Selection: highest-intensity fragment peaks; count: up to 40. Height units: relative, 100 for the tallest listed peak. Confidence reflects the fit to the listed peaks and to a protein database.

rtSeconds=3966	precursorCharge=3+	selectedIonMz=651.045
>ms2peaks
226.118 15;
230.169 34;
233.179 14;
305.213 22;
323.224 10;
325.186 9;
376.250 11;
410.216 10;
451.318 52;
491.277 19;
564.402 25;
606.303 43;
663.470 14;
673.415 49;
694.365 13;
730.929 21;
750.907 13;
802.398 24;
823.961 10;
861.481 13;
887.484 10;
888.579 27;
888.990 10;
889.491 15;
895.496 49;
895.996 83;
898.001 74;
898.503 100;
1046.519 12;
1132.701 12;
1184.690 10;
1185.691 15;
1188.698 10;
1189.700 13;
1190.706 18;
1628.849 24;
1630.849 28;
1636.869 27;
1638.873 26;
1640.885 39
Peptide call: (+304.21)-ADDGRPFPQVIK(+304.21)
Match confidence: almost certain
Modifications: a TMTpro tag on the N-terminus and a TMTpro tag on K12; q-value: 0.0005; Protein: Fructose-bisphosphate aldolase A (ALDOA, P04075); Location: 88-99; Taxon: Homo sapiens; Observed mass: 1950.113 Da; Order not fixed by the main ion series: G4-R5, P6-F7, P8-Q9
Fragment annotation: [(305.213, "tag ion"), (325.186, "internal PQV"), (376.250, "b1+"), (410.216, "b5++"), (451.318, "y1+"), (491.277, "b2+"), (564.402, "y2+"), (606.303, "b3+"), (663.470, "y3+"), (673.415, "y9++"), (694.365, "b10++"), (730.929, "y10++"), (750.907, "b11++"), (802.398, "b5-NH3+"), (888.579, "y5+"), (1046.519, "b7-NH3+"), (1132.701, "y7+")]

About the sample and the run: Origin (species): Homo sapiens. Digested with trypsin. Peptides were fragmented with HCD and the spectra were recorded on Orbitrap Exploris 480.